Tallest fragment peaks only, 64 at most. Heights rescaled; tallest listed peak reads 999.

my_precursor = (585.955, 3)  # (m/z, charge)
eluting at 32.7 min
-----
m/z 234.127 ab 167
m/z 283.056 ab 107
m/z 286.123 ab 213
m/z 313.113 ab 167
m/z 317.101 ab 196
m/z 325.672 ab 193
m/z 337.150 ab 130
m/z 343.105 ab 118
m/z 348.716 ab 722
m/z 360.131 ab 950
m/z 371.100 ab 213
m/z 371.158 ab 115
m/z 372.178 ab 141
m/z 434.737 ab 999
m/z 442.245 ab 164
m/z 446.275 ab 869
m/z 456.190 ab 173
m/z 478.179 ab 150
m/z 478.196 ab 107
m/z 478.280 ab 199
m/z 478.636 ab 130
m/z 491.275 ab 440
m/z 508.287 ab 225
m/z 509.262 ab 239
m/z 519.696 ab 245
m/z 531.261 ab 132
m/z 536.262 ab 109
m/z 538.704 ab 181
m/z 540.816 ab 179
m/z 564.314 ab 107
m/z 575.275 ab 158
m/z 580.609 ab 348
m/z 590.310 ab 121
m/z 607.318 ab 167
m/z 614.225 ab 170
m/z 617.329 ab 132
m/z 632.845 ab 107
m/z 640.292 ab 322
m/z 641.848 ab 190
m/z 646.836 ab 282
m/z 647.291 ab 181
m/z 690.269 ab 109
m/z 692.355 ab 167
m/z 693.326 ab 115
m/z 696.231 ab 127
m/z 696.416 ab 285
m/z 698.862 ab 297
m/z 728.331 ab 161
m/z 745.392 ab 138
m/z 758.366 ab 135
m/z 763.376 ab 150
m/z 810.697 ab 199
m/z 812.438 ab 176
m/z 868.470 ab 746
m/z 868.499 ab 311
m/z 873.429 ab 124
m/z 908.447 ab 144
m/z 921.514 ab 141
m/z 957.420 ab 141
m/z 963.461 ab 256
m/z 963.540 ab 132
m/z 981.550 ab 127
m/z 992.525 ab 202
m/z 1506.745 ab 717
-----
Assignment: C(+57.02)AQNSDVLGDIHIASR [fairly confident, 90%]
Modifications: carbamidomethylation on C1
Molecular formula: C71H118N24O26S
Monoisotopic mass: 1754.8370 Da
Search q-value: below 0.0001
Protein's organism: Brucella abortus
Precursor neutral mass: 1754.843 Da
Order not shown by the fragments: C1-Q3, S5-D6, G9-D10, I11-H12, I13-R16
Peak assignments:
- b3-NH3, 343.105
- y6²⁺, 348.716
- b3, 360.131
- y8²⁺, 434.737
- y4, 446.275
- y9²⁺, 491.275
- y10²⁺, 540.816
- y12-H2O²⁺, 632.845
- y12²⁺, 641.848
- b12-NH3²⁺, 647.291
- y6, 696.416
- y13²⁺, 698.862
- y8, 868.470
- y9-H2O, 963.540
- y9, 981.550
- y14-H2O, 1506.745

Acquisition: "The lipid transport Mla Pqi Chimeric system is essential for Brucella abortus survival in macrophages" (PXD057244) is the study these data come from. Origin (species): Brucella abortus. Digestion enzyme: trypsin. The spectra were recorded on timsTOF Pro.